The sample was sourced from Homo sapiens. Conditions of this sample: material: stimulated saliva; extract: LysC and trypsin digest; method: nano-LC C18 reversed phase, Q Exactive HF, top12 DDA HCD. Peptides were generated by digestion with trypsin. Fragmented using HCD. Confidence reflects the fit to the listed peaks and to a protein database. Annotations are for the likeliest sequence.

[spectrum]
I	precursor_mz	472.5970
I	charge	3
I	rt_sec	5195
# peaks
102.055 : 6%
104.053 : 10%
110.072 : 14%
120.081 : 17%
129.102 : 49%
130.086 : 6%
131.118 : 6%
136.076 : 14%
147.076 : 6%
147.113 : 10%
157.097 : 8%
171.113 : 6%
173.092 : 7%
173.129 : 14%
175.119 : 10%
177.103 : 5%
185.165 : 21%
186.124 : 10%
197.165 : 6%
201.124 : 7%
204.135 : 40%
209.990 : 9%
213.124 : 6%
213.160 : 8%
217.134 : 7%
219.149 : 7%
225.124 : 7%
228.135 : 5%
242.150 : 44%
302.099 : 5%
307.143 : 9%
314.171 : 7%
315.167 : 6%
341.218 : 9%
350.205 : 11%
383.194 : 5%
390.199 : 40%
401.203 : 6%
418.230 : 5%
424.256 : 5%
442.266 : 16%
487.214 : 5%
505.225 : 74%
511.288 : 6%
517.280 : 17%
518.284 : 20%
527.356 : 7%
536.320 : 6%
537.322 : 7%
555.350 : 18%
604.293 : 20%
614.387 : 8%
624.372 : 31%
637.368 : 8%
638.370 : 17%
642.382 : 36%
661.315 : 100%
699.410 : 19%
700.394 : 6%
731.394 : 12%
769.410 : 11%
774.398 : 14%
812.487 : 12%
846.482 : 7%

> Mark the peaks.
immonium E: 102.06
y1-18: 129.10
y1-17: 130.09
y1: 147.11
internal GV: 157.10
internal LG: 171.11
internal IS-28: 173.13
y2-18: 186.12
internal IS: 201.12
y2: 204.14
b4-17^2: 213.12
internal DGE: 302.10
internal LAE: 314.17
y3-18: 315.17
y4: 390.20
internal AEIS: 401.20
b4-18: 424.26
b4: 442.27
y5-18: 487.21
y5: 505.23
a5: 527.36
b5: 555.35
y6: 604.29
a6: 614.39
b6-18: 624.37
b6: 642.38
y7: 661.32
y8: 774.40
b8: 812.49

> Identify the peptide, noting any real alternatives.
1. KLAEISLGVDGEGK 99%

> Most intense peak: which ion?
m/z 661.315, ion y7, the last 7 residues (GVDGEGK), charge 1+.